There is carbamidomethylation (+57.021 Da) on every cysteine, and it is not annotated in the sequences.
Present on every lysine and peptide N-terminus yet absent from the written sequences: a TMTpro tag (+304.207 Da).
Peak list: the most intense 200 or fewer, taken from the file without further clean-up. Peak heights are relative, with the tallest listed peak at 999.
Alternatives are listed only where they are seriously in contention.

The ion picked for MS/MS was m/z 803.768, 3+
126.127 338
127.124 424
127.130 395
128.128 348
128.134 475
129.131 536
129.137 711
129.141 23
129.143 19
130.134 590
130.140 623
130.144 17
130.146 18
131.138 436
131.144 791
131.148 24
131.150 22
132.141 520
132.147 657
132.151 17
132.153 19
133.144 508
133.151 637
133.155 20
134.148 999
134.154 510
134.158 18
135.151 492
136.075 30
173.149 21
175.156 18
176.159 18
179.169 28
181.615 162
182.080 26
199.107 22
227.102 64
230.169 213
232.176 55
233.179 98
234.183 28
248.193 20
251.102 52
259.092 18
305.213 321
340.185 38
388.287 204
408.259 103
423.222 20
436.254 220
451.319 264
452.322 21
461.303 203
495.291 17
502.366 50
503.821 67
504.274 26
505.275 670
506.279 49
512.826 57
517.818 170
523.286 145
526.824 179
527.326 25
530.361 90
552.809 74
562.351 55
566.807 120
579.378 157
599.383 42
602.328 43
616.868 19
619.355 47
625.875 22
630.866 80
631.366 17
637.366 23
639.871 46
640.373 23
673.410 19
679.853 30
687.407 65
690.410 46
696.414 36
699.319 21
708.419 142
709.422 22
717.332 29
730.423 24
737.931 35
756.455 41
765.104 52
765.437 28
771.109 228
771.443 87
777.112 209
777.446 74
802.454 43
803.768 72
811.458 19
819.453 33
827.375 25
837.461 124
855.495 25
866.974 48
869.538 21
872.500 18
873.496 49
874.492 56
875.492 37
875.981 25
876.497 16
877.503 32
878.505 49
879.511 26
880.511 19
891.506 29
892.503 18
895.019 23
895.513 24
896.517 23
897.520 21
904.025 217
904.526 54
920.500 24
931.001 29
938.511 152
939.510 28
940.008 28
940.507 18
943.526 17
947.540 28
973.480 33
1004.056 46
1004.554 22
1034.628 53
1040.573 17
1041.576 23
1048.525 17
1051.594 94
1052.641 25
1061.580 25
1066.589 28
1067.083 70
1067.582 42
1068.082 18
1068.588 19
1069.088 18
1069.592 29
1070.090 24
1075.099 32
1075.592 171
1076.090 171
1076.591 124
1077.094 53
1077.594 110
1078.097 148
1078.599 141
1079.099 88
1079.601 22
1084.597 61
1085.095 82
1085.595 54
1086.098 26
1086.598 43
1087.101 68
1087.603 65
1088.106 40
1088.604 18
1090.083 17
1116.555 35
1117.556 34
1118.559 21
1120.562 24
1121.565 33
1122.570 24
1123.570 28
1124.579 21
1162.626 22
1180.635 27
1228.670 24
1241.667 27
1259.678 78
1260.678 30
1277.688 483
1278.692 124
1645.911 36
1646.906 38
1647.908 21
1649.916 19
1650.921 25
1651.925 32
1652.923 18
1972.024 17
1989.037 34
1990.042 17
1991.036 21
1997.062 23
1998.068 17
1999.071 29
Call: MS(+79.97)PKPELTEEQK
How sure: confident
Lower-ranked matches: none
Molecular formula: C84[13C]21H177N18[15N]6O34PS
Calculated monoisotopic mass: 2408.2844 Da
Bonds covered: 11 of 11
Source protein: Centrin-2 (CETN2, P41208)
Location: 19-30
Species: Homo sapiens
Observed mass: 2408.282 Da
Residues the ladder does not order: none
Assigned peaks: {"451.319": "y1+", "579.378": "y2+", "708.419": "y3+", "837.461": "y4+", "938.511": "y5+", "1051.594": "y6+", "1180.635": "y7+", "1277.688": "y8+", "855.495": "y9++", "904.025": "y10++", "436.254": "b1+", "566.807": "b4++", "679.853": "b6++", "562.351": "y2-NH3+", "690.410": "y3-H2O+", "819.453": "y4-H2O+", "920.500": "y5-H2O+", "1162.626": "y7-H2O+", "1259.678": "y8-H2O+", "895.019": "y10-H2O++", "505.275": "b2-H3PO4+", "602.328": "b3-H3PO4+", "1034.628": "b4-H3PO4+", "517.818": "b4-H3PO4++", "630.866": "b6-H3PO4++", "687.407": "b7-H3PO4++", "737.931": "b8-H3PO4++", "866.974": "b10-H3PO4++", "931.001": "b11-H3PO4++", "408.259": "a1+", "771.109": "precursor-H3PO4+++", "803.768": "precursor+++", "199.107": "int. PE-CO", "227.102": "int. PE", "259.092": "int. EE", "340.185": "int. PEL", "502.366": "int. PK-CO", "530.361": "int. PK", "699.319": "int. PELTEE", "756.455": "int. PKPE", "869.538": "int. PKPEL", "305.213": "tag ion", "126.127": "reporter ion", "127.124": "reporter ion", "127.130": "reporter ion", "128.128": "reporter ion", "128.134": "reporter ion", "129.131": "reporter ion", "129.137": "reporter ion", "129.141": "reporter ion", "129.143": "reporter ion", "130.134": "reporter ion", "130.140": "reporter ion", "130.144": "reporter ion", "130.146": "reporter ion", "131.138": "reporter ion", "131.144": "reporter ion", "131.148": "reporter ion", "131.150": "reporter ion", "132.141": "reporter ion", "132.147": "reporter ion", "132.151": "reporter ion", "132.153": "reporter ion", "133.144": "reporter ion", "133.151": "reporter ion", "133.155": "reporter ion", "134.148": "reporter ion", "134.154": "reporter ion", "134.158": "reporter ion", "135.151": "reporter ion", "452.322": "y1+ iso1", "506.279": "b2-H3PO4+ iso1", "631.366": "b6-H3PO4++ iso1", "709.422": "y3+ iso1", "771.443": "precursor-H3PO4+++ iso1", "895.513": "y10-H2O++ iso1", "904.526": "y10++ iso1", "939.510": "y5+ iso1", "940.507": "y5+ iso2", "1260.678": "y8-H2O+ iso1", "1278.692": "y8+ iso1"}

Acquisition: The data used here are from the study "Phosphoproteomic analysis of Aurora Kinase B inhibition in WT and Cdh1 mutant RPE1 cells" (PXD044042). Source organism: Homo sapiens. Conditions of this sample: strain: RPE1; material: cells; tmt mix: wild type and Cdh1 mutant, barasertib and untreated. Cleaved with trypsin. Tandem mass spectra were obtained on Orbitrap Eclipse by means of HCD fragmentation.